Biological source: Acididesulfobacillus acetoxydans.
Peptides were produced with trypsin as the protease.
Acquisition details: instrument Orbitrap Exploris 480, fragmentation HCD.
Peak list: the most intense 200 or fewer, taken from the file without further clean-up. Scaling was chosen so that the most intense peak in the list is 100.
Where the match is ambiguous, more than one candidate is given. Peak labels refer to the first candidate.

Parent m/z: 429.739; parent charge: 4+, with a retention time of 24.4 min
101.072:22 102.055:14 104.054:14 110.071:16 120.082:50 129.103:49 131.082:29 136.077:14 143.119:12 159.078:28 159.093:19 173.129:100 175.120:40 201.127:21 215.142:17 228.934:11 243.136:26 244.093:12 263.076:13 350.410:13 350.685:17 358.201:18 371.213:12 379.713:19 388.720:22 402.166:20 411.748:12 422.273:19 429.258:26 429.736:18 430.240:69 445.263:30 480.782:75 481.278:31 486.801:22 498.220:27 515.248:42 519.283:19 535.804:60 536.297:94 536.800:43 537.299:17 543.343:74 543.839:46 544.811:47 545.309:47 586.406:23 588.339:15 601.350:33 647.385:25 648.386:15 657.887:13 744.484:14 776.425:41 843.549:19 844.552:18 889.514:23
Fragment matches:
* 175.120 = y1
* 519.283 = y4
* 647.385 = y5
* 776.425 = y6
* 388.720 = y6++
* 889.514 = y7
* 445.263 = y7++
* 480.782 = y8++
* 544.811 = y9++
* 601.350 = y10++
* 657.887 = y11++
* 159.078 = b2
* 402.166 = b4
* 515.248 = b5
* 379.713 = y6-H2O++
* 535.804 = y9-H2O++
* 536.297 = y9-NH3++
* 498.220 = b5-NH3
* 131.082 = a2
* 215.142 = internal IE-CO
* 243.136 = internal IE
* 244.093 = internal EN
* 101.072 = imm(Q)
* 102.055 = imm(E)
* 536.800 = y9-NH3++ isotope
* 537.299 = y9-NH3++ 2nd isotope
* 545.309 = y9++ isotope
* 648.386 = y5 isotope
ID: SAENLLQAIEKSKER (confidence 0.99)
Modifications: none
Intensity explained: 53%
Bond coverage: 10 of 14
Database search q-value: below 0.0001
Protein: DNA ligase (ligA, A0A8S0XZ62)
Species: Acididesulfobacillus acetoxydans
Precursor neutral mass: 1714.927 Da
Residues whose order the peaks leave open: S1-A2, E3-N4, S12-E14